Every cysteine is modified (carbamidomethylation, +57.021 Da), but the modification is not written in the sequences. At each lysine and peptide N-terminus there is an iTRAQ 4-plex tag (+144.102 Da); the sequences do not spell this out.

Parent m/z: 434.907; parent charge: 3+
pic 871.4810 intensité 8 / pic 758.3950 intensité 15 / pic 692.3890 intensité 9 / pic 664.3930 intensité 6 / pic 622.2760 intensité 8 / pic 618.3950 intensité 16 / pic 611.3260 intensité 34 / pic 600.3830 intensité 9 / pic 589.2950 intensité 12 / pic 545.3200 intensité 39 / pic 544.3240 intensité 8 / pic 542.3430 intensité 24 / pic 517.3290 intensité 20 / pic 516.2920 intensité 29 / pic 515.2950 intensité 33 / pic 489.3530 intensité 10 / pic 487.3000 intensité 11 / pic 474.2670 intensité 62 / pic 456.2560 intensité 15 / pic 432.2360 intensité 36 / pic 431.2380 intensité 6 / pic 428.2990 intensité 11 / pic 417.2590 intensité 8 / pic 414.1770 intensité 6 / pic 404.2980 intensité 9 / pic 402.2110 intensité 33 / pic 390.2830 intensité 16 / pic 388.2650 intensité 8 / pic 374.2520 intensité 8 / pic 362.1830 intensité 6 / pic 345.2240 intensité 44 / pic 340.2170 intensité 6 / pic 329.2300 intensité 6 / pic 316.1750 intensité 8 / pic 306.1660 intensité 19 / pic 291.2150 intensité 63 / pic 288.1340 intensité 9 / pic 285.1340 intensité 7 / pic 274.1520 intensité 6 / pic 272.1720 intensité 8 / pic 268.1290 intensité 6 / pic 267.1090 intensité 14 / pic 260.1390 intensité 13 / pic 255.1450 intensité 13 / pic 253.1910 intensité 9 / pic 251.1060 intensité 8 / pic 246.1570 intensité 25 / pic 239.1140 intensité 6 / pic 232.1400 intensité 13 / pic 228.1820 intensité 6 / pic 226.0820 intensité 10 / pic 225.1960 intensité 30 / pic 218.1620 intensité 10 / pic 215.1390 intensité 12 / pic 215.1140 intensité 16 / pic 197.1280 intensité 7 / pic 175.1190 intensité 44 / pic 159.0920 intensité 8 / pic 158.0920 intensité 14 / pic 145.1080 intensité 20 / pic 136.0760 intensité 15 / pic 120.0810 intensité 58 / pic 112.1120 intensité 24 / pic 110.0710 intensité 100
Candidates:
1) TWLFHEIGR: 0.99
Modifications: only the fixed ones
Calculated mass: 1301.7002 Da
Intensity explained: 55%
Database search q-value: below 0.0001
Protein's organism: Mus musculus
Precursor neutral mass: 1301.699 Da
Residues the ladder does not order: none
Matched peaks:
pic 871.4810 intensité 8 (y7) / pic 758.3950 intensité 15 (y6) / pic 692.3890 intensité 9 (b4) / pic 664.3930 intensité 6 (a4) / pic 622.2760 intensité 8 (unknown) / pic 618.3950 intensité 16 (unknown) / pic 611.3260 intensité 34 (y5) / pic 600.3830 intensité 9 (unknown) / pic 589.2950 intensité 12 (unknown) / pic 545.3200 intensité 39 (b3) / pic 544.3240 intensité 8 (unknown) / pic 542.3430 intensité 24 (unknown) / pic 517.3290 intensité 20 (a3) / pic 516.2920 intensité 29 (unknown) / pic 515.2950 intensité 33 (unknown) / pic 489.3530 intensité 10 (unknown) / pic 487.3000 intensité 11 (unknown) / pic 474.2670 intensité 62 (y4) / pic 456.2560 intensité 15 (y4-18) / pic 432.2360 intensité 36 (b2) / pic 431.2380 intensité 6 (unknown) / pic 428.2990 intensité 11 (unknown) / pic 417.2590 intensité 8 (unknown) / pic 414.1770 intensité 6 (int FHE) / pic 404.2980 intensité 9 (unknown) / pic 402.2110 intensité 33 (unknown) / pic 390.2830 intensité 16 (unknown) / pic 388.2650 intensité 8 (unknown) / pic 374.2520 intensité 8 (unknown) / pic 362.1830 intensité 6 (unknown) / pic 345.2240 intensité 44 (y3) / pic 340.2170 intensité 6 (unknown) / pic 329.2300 intensité 6 (unknown) / pic 316.1750 intensité 8 (unknown) / pic 306.1660 intensité 19 (y5^2) / pic 291.2150 intensité 63 (unknown) / pic 288.1340 intensité 9 (unknown) / pic 285.1340 intensité 7 (int FH) / pic 274.1520 intensité 6 (unknown) / pic 272.1720 intensité 8 (unknown) / pic 268.1290 intensité 6 (unknown) / pic 267.1090 intensité 14 (int HE) / pic 260.1390 intensité 13 (unknown) / pic 255.1450 intensité 13 (unknown) / pic 253.1910 intensité 9 (unknown) / pic 251.1060 intensité 8 (unknown) / pic 246.1570 intensité 25 (b1) / pic 239.1140 intensité 6 (int HE-28) / pic 232.1400 intensité 13 (y2) / pic 228.1820 intensité 6 (unknown) / pic 226.0820 intensité 10 (unknown) / pic 225.1960 intensité 30 (unknown) / pic 218.1620 intensité 10 (a1) / pic 215.1390 intensité 12 (unknown) / pic 215.1140 intensité 16 (y2-17) / pic 197.1280 intensité 7 (unknown) / pic 175.1190 intensité 44 (y1) / pic 159.0920 intensité 8 (W immonium) / pic 158.0920 intensité 14 (y1-17) / pic 145.1080 intensité 20 (whole tag) / pic 136.0760 intensité 15 (unknown) / pic 120.0810 intensité 58 (F immonium) / pic 112.1120 intensité 24 (unknown) / pic 110.0710 intensité 100 (H immonium)

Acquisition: The sample derives from Mus musculus. Experimental condition: material: sperm; itraq mix: Cmtm4 knockout and wild type. Protein digestion was performed with trypsin. Instrument | Q Exactive.